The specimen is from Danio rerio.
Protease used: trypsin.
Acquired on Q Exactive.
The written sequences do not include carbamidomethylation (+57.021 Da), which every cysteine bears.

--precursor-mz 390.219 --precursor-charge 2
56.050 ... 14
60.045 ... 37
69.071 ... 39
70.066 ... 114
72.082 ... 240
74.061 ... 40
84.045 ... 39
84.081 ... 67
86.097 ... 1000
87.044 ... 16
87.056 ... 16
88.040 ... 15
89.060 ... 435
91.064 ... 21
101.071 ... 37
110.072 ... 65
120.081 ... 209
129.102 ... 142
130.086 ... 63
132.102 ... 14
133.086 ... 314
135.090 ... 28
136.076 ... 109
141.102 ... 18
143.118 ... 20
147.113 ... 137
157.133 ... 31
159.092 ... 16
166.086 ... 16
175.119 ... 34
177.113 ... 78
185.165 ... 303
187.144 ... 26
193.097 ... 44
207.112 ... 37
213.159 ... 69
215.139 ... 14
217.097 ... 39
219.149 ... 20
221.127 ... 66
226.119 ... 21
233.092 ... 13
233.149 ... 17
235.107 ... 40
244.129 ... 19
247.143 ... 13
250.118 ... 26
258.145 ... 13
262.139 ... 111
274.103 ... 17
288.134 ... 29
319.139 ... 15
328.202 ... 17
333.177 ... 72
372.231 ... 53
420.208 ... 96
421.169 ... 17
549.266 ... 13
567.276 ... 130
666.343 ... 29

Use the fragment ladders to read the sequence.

For the precursor at m/z 390.219 in charge state 2+, the neutral mass is 778.423 Da.

y ladder, read from the C-terminal end, beginning with water plus a proton (19.018):
y1 147.113: +128.095 = K
y2 262.139: +115.026 = D
y3 333.177: +71.038 = A
y4 420.208: +87.031 = S
y5 567.276: +147.068 = F
y6 666.343: +99.067 = V
The gap from the last y ion to the whole peptide (MH+) is 113.09, which corresponds to L/I

Peptide: IVFSADK | calculated mass: 778.423 Da. The steps do not tell L from I, so the letters chosen there are not shown by the ladders.

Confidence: firm
Marked peaks: {"60.045": "imm S", "72.082": "imm V", "84.081": "imm K-NH3", "86.097": "imm L/I", "88.040": "imm D", "120.081": "imm F", "129.102": "y1-H2O", "130.086": "y1-NH3", "147.113": "y1", "185.165": "a2", "207.112": "int. FS-CO", "213.159": "b2", "217.097": "int. FS-H2O", "219.149": "int. VF-CO", "235.107": "int. FS", "244.129": "y2-H2O", "247.143": "int. VF", "262.139": "y2", "274.103": "int. SAD", "333.177": "y3", "420.208": "y4", "421.169": "int. FSAD", "549.266": "y5-H2O", "567.276": "y5", "666.343": "y6"}